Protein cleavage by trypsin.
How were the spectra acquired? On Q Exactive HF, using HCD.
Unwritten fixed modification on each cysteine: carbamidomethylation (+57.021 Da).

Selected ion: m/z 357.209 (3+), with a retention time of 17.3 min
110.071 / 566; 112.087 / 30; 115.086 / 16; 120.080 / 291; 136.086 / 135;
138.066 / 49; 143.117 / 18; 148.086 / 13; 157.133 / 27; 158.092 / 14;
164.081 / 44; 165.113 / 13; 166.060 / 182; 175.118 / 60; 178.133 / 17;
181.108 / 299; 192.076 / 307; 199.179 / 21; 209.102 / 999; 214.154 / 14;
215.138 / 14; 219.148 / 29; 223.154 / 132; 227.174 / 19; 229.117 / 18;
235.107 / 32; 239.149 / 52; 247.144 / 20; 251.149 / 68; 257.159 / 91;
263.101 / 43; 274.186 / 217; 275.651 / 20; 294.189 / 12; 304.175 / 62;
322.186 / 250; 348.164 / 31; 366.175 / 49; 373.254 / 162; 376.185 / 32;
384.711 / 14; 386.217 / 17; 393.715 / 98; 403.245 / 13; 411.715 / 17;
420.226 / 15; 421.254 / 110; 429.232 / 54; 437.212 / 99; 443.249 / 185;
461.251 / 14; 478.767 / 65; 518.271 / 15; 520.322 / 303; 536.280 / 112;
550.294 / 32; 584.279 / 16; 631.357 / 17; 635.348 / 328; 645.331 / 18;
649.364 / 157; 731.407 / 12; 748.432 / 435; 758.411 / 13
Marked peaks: imm(H) 110.071, imm(R-NH3) 112.087, imm(F) 120.080, a2 157.133, int(AH-CO) 181.108, int(AH) 209.102, int(FV-CO) 219.148, int(HI-CO) 223.154, int(ID) 229.117, int(DF-CO) 235.107, int(FV) 247.144, int(HI) 251.149, y2-NH3 257.159, int(DF) 263.101, y2 274.186, b5++ 275.651, a3 294.189, b3-H2O 304.175, b3 322.186, int(HID) 366.175, y3 373.254, int(IDF) 376.185, int(FVR) 403.245, int(AHID) 437.212, y7++ 443.249, y8++ 478.767, int(DFVR) 518.271, y4 520.322, b5 550.294, y5 635.348, y6-NH3 731.407, y6 748.432
ID: LAHIDFVRV
Match confidence: 0.99
PTMs: none
Backbone bonds with an ion: 7 of 8
Measured neutral mass: 1068.605 Da